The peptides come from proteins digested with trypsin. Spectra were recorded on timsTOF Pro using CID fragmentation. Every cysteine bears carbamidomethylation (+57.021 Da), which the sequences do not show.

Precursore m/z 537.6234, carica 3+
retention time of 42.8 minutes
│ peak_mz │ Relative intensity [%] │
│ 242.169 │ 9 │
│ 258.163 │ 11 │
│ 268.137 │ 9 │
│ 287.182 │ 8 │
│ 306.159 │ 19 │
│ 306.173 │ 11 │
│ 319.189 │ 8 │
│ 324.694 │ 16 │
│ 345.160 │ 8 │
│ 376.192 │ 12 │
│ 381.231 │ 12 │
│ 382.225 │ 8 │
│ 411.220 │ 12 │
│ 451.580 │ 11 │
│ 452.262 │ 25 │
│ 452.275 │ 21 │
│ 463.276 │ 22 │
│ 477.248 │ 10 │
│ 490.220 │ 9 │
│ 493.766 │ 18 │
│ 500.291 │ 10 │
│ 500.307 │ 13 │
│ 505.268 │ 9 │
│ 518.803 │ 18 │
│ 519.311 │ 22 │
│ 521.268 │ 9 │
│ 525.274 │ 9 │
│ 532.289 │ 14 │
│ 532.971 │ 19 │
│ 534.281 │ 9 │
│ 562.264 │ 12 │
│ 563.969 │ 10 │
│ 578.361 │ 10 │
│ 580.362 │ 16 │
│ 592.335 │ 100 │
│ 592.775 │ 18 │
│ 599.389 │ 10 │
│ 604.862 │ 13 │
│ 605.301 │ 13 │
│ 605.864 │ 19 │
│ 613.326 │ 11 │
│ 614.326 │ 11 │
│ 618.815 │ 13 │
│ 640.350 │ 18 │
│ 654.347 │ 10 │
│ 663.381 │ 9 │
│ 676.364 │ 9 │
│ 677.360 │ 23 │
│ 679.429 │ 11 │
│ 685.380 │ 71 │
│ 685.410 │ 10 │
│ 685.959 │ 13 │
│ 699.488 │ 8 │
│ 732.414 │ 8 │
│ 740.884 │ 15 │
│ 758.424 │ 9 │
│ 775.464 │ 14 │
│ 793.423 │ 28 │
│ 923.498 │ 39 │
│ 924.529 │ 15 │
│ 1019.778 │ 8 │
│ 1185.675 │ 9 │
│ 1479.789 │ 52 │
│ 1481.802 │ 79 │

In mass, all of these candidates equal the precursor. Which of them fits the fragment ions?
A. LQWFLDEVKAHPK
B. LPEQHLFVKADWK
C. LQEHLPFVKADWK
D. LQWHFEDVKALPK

Answer: A

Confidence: probable
Matched peaks:
* 306.159 = int. AHP
* 376.192 = int. FLD
* 381.231 = y3
* 452.262 = y4
* 518.803 = y9++
* 580.362 = y5
* 592.335 = y10++
* 676.364 = y11-H2O++
* 679.429 = y6
* 685.380 = y11++
* 740.884 = y12-NH3++
* 923.498 = y8
* 1479.789 = y12-H2O